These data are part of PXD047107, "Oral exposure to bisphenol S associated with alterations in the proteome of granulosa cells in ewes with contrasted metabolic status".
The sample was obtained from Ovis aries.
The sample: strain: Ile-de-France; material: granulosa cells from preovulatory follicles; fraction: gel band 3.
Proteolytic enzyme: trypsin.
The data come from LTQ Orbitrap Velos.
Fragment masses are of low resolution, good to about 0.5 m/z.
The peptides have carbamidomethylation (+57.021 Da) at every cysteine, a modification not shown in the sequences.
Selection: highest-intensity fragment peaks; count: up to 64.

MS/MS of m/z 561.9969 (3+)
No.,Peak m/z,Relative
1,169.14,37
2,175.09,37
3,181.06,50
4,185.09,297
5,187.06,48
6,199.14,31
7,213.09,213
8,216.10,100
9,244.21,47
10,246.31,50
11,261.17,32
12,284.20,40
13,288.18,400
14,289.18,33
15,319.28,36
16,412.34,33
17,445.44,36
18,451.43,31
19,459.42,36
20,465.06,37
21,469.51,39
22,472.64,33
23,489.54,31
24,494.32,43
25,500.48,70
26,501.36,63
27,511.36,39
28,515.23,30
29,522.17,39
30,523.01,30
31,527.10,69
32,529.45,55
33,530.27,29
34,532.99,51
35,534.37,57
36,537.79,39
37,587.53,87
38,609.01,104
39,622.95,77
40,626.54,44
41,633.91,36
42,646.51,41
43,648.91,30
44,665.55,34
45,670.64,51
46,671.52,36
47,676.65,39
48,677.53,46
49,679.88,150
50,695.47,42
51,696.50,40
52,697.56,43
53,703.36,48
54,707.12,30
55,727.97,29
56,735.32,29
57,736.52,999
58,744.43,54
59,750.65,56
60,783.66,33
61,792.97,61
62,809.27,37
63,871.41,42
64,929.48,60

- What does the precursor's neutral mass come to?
  First m/z − 1.00728, then × 3: 1682.969 Da.

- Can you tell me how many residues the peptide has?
  A total of 16 residues.

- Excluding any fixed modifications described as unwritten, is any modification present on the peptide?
  Negative.

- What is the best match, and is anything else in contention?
  VILNAVSGFISNPKPK
Confidence: 99%

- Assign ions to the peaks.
  y2	244.21
y7	783.66
y11^2	587.53
y13^2	679.88
y14^2	736.52
b2	213.09
b5	511.36
b7	697.56
a2	185.09

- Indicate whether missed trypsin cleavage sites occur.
  No.

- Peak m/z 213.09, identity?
  That's b2 at m/z 213.09, in other words the first 2 residues (VI), charge 1+.

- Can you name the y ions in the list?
  y2, y7, y11, y13 and y14.